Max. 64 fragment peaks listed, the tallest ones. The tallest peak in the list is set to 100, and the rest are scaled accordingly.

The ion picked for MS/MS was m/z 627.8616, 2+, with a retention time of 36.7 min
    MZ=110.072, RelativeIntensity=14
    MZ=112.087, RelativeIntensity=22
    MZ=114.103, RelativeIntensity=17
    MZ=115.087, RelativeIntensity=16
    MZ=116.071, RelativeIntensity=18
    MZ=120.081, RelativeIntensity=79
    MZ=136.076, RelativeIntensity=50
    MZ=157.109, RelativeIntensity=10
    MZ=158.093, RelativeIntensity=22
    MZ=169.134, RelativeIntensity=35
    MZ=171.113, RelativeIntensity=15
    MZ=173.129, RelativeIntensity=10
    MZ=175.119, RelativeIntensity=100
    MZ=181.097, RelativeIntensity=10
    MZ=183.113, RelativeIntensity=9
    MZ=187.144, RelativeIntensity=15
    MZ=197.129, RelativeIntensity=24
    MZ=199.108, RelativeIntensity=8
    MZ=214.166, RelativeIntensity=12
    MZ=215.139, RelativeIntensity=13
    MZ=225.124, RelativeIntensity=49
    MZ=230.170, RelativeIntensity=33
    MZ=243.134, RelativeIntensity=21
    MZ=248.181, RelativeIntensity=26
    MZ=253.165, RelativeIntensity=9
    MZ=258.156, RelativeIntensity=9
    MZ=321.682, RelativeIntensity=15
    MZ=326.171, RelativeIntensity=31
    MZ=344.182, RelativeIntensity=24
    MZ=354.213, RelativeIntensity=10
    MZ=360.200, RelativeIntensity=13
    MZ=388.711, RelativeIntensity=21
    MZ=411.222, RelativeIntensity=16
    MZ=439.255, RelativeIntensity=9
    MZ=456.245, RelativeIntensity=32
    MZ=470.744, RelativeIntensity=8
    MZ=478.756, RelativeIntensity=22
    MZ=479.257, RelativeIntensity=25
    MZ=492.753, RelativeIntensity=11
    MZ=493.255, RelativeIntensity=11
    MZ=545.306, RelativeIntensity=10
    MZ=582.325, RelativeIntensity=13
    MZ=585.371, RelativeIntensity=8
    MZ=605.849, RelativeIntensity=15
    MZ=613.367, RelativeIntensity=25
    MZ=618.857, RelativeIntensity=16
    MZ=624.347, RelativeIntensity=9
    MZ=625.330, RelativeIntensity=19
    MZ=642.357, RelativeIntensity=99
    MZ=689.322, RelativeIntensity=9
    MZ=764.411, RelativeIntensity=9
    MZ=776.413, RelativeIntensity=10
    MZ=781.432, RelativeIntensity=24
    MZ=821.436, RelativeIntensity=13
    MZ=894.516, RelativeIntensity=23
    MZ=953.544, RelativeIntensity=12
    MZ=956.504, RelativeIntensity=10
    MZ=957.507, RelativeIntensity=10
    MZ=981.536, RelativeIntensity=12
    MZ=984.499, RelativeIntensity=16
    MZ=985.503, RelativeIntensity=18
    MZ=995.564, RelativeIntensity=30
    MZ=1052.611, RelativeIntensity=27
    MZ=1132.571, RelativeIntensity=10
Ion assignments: 175.119 (y1 +R); 545.306 (y5); 642.357 (y6 +P); 321.682 (y6++); 243.134 (b2 +(ac)-TV); 344.182 (b3 +T); 613.367 (b5 +LR); 981.536 (b9); 157.109 (y1-H2O); 158.093 (y1-NH3); 624.347 (y6-H2O); 625.330 (y6-NH3); 781.432 (y7-NH3); 995.564 (y9-NH3); 225.124 (b2-H2O); 326.171 (b3-H2O); 439.255 (b4-H2O); 116.071 (a1); 215.139 (a2); 585.371 (a5); 953.544 (a9); 618.857 (parent-H2O++); 112.087 (imm R-NH3)
Peptide call: (ac)-TVTLRPPSSVR
Reliability: 99%
Calculated monoisotopic mass: 1253.7092 Da
Precursor mass error: -0.4 ppm
Matched intensity: 45%
Bonds covered: 6 of 10
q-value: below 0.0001
Species: Synechococcus elongatus
Order not shown by the fragments: T1-V2, L4-R5, P7-S9

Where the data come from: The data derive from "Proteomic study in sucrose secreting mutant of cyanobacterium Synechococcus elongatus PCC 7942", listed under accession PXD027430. Species: Synechococcus elongatus PCC 7942 = FACHB-805. Protein pellets digested with trypsin in ammonium bicarbonate/trifluoroethanol after TCEP/iodoacetamide; C18 StageTip cleanup; TMT labelling, pooled, SepPak cleanup; nanoLC C18 125 min gradient; Q Exactive HF-X, top-10 HCD. Proteins were proteolysed with trypsin.